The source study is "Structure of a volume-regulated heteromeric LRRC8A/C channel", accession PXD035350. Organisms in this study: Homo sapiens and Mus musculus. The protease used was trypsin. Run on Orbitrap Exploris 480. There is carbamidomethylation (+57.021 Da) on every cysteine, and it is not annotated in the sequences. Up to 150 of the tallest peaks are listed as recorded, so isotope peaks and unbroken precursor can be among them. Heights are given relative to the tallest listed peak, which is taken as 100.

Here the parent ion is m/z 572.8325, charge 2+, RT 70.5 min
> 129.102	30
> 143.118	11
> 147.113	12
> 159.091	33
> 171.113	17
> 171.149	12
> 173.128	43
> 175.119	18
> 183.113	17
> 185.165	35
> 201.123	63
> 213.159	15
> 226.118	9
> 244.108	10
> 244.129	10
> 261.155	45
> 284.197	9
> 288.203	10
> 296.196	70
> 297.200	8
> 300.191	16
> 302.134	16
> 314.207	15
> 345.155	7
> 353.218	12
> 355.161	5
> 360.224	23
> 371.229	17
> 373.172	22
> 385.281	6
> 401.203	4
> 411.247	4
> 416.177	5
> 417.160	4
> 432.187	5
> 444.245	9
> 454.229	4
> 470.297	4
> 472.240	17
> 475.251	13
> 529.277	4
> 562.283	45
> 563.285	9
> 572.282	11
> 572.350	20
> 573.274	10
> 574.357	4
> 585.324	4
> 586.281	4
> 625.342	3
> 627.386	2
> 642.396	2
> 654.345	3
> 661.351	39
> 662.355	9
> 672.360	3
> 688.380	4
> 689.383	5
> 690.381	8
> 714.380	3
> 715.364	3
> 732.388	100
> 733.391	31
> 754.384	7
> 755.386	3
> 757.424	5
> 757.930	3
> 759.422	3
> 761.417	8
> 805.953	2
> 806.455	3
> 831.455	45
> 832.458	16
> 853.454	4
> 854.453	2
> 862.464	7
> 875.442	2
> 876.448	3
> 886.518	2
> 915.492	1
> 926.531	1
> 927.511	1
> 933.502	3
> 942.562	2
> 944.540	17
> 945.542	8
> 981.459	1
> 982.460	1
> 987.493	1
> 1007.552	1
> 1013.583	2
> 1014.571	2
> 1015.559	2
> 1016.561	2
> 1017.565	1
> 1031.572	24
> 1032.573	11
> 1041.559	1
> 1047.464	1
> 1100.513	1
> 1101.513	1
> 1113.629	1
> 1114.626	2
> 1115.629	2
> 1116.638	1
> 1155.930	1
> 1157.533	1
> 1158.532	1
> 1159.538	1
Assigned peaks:
147.113: y1
261.155: y2
360.224: y3
475.251: y4
562.283: y5
661.351: y6
732.388: y7
831.455: y8
944.540: y9
1031.572: y10
201.123: b2
314.207: b3
129.102: y1-18
244.129: y2-17
714.380: y7-18
715.364: y7-17
926.531: y9-18
927.511: y9-17
183.113: b2-18
296.196: b3-18
173.128: a2
143.118: int. VA-28
171.113: int. VA
185.165: int. LV-28
213.159: int. LV
284.197: int. LVA
300.191: int. SLV
302.134: int. VSD
371.229: int. SLVA
373.172: int. AVSD
401.203: int. VSDV
416.177: int. SDVN
297.200: b3-18 isotope
563.285: y5 isotope
662.355: y6 isotope
733.391: y7 isotope
832.458: y8 isotope
945.542: y9 isotope
1032.573: y10 isotope
Candidates:
1. ISLVAVSDVNK	99%
Modified residues: none
Elemental formula: C50H89N13O17
Precursor mass error: +0.4 ppm
Explained intensity: 72%
Cleavages seen: 10 of 10
Taxon: Homo sapiens
Observed mass: 1143.650 Da
Peptide ends: one end was not made by the enzyme
Residues the ladder does not order: none